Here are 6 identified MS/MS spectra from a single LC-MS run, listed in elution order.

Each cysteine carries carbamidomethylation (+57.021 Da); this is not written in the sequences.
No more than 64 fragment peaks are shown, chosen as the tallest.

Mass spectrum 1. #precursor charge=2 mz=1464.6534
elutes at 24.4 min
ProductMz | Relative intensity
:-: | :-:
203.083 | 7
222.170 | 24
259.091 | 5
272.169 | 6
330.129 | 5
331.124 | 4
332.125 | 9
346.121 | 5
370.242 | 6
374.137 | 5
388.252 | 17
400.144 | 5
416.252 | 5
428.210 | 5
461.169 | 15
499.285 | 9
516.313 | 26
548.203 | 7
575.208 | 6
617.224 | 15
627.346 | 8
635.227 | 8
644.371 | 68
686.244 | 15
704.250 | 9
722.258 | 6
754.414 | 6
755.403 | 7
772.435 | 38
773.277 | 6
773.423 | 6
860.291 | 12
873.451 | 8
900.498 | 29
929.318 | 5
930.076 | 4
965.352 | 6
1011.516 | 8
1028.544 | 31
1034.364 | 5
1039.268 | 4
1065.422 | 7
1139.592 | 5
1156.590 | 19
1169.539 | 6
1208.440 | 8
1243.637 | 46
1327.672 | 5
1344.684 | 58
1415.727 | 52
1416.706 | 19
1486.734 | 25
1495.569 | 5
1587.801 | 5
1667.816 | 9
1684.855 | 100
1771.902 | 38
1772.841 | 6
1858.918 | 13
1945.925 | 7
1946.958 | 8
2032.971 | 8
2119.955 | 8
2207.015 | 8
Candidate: MAEESSSSSSSSSPTAATSQQQQQQQLK
Est. probability: 99%
Peak identities: 203.08 (b2), 259.09 (int. EE), 330.13 (int. AEE), 332.13 (b3), 346.12 (int. EES), 370.24 (y3-18), 388.25 (y3), 461.17 (b4), 499.29 (y4-17), 516.31 (y4), 548.20 (b5), 617.22 (b6-18), 627.35 (y5-17), 635.23 (b6), 644.37 (y5), 704.25 (b7-18), 722.26 (b7), 755.40 (y6-17), 772.44 (y6), 900.50 (y7), 965.35 (b10-18), 1011.52 (y8-17), 1028.54 (y8), 1139.59 (y9-17), 1156.59 (y9), 1243.64 (y10), 1327.67 (y11-17), 1344.68 (y11), 1415.73 (y12), 1486.73 (y13), 1495.57 (b16-18), 1587.80 (y14), 1667.82 (y15-17), 1684.86 (y15), 1771.90 (y16), 1858.92 (y17), 1945.93 (y18), 2032.97 (y19), 2207.02 (y21)

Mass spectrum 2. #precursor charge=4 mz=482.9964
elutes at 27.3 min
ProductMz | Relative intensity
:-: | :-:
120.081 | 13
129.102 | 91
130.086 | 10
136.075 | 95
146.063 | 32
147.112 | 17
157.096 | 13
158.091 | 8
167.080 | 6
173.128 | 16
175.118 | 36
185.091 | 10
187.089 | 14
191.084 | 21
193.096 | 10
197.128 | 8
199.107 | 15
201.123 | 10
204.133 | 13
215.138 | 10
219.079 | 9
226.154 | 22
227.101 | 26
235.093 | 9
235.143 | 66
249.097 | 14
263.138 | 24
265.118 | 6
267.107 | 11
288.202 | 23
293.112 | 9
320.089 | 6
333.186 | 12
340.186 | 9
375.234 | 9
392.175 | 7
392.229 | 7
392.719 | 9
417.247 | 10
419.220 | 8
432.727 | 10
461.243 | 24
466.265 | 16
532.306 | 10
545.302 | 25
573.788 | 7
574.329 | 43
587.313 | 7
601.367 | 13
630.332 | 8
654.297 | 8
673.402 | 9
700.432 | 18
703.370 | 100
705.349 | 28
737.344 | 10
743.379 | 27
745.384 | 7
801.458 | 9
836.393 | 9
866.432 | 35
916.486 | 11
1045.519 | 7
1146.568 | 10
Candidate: MSPKPELTEDQKQEIR
Est. probability: 99%
Peak identities: 158.09 (y1-17), 175.12 (y1), 191.08 (a2), 219.08 (b2), 288.20 (y2), 340.19 (int. PEL), 392.23 (y6-18^2+), 392.72 (y6-17^2+), 417.25 (y3), 545.30 (y4), 573.79 (y9^2+), 630.33 (y10^2+), 673.40 (y5), 743.38 (y12^2+), 801.46 (y6), 866.43 (b8-18), 916.49 (y7), 1045.52 (y8), 1146.57 (y9)
Apparently also in the isolation window: VYELQASR/2 at m/z 483.25, with 263.14 (b2), 333.19 (y3), 461.24 (y4), 574.33 (y5), 703.37 (y6)

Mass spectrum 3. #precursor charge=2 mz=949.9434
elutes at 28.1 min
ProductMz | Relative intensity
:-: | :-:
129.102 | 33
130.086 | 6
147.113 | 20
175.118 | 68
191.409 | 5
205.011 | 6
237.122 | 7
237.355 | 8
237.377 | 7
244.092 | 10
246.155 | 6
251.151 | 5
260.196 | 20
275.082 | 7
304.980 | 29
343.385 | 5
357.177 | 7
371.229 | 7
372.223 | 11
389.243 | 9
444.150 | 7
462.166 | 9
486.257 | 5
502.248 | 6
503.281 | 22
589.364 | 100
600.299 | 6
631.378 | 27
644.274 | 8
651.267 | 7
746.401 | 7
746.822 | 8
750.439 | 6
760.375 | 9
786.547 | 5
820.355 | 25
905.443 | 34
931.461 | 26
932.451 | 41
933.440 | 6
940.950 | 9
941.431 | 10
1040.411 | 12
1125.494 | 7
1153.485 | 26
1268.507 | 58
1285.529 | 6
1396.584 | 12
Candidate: TYDRDNSGMIDKNELK
Est. probability: 99%
Peak identities: 129.10 (y1-18), 130.09 (y1-17), 147.11 (y1), 237.12 (a2), 260.20 (y2), 357.18 (int. NEL), 371.23 (y3-18), 389.24 (y3), 486.26 (y4-17), 503.28 (y4), 631.38 (y5), 651.27 (b5), 746.40 (y6), 746.82 (b13-18^2+), 760.38 (y13^2+), 820.36 (b14^2+), 940.95 (precursor-18^2+), 941.43 (precursor-17^2+), 1040.41 (b9), 1125.49 (a10), 1153.49 (b10), 1268.51 (b11)

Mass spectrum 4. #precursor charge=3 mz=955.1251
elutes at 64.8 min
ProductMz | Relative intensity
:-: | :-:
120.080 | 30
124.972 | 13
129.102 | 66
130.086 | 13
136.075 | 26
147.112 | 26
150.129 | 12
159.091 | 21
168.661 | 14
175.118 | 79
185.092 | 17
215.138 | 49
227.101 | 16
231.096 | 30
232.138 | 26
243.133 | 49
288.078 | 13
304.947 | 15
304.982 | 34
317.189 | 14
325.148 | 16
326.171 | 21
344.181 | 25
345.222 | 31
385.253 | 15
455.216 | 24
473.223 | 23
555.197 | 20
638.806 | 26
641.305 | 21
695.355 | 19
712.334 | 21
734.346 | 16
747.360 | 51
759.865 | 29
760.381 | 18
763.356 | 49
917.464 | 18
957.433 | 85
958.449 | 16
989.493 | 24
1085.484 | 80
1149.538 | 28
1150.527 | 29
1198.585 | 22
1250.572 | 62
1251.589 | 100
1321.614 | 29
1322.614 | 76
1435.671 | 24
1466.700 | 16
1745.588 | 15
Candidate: IDFQHAHGLQELEFIQGHSETEAAR
Est. probability: 90%
Peak identities: 120.08 (imm. F), 175.12 (y1), 317.19 (y3), 638.81 (b11^2+), 641.31 (b5), 695.36 (b12^2+), 712.33 (b6), 759.87 (b13^2+), 763.36 (y7), 957.43 (y9), 1085.48 (y10), 1150.53 (b20-17^2+), 1198.59 (y11)

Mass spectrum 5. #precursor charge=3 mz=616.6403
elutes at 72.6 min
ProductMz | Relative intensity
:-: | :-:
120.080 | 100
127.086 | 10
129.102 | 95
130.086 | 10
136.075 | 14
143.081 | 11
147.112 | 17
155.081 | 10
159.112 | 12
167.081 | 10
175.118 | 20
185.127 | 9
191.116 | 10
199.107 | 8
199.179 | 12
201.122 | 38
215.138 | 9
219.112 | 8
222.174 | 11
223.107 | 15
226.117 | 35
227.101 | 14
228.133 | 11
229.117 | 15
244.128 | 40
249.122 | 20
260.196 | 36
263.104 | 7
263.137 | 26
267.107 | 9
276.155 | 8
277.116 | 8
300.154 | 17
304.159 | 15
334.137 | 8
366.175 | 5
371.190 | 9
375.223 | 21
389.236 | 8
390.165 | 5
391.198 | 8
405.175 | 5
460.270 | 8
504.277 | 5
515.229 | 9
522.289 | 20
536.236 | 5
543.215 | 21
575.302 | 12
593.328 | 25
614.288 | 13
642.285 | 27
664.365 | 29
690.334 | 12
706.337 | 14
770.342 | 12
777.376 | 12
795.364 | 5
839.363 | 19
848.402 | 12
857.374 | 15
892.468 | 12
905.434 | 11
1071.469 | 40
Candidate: FEEHVQSVDIAAFDKI
Est. probability: 99%
Peak identities: 120.08 (imm. F), 249.12 (a2), 260.20 (y2), 263.10 (b4-18^2+), 277.12 (b2), 300.15 (int. DIA), 334.14 (int. AFD), 366.18 (int. EHV), 371.19 (int. DIAA), 375.22 (y3), 391.20 (int. FDK), 405.18 (int. AAFD), 504.28 (y4-18), 522.29 (y4), 536.24 (b9^2+), 543.22 (b4), 593.33 (y5), 614.29 (a5), 642.29 (b5), 664.37 (y6), 770.34 (b6), 839.36 (b7-18), 857.37 (b7), 892.47 (y8), 1071.47 (b9)

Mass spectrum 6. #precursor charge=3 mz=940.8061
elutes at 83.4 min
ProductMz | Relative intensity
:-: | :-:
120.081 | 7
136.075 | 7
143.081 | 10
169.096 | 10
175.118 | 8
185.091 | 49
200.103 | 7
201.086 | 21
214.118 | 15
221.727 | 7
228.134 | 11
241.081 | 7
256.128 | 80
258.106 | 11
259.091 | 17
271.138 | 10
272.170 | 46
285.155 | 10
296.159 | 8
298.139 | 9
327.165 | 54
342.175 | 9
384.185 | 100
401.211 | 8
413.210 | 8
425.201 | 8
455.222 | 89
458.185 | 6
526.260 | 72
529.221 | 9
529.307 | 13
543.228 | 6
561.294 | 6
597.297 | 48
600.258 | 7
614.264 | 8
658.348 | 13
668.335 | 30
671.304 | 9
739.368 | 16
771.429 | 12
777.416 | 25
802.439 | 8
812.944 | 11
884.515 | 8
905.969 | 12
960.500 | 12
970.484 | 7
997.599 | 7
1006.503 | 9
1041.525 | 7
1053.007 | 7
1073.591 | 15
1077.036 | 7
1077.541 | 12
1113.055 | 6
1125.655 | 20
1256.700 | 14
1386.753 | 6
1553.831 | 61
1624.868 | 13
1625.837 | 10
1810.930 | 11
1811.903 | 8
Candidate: [Acetyl]-AAAAGAAAAAAAEGEAPAEMGALLLEKEPR
Est. probability: 99%
Peak identities: 143.08 (int. AA), 169.10 (int. AP), 175.12 (y1), 185.09 (b2), 200.10 (int. AAG), 201.09 (int. AE), 214.12 (int. AAA), 228.13 (a3), 256.13 (b3), 258.11 (int. AEG), 271.14 (int. AAAG), 272.17 (y2), 285.16 (int. AAAA), 298.14 (int. EAP), 327.17 (b4), 384.19 (b5), 401.21 (y3), 455.22 (b6), 526.26 (b7), 529.31 (y4), 597.30 (b8), 658.35 (y5), 668.34 (b9), 739.37 (b10), 771.43 (y6), 777.42 (y14^2+), 812.94 (y15^2+), 884.52 (y7), 905.97 (y17^2+), 970.48 (y18^2+), 997.60 (y8), 1041.53 (y20^2+), 1077.04 (y21^2+), 1077.54 (y21^2+ 13C), 1125.66 (y10), 1256.70 (y11), 1553.83 (y14), 1624.87 (y15), 1810.93 (y17)

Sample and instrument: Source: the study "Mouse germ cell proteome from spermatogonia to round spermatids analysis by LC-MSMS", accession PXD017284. Taxonomy: Mus musculus. The sample: material: male germ cells; fraction: fraction 1. The enzyme used for digestion was trypsin. How were the spectra acquired? On Q Exactive HF, using HCD.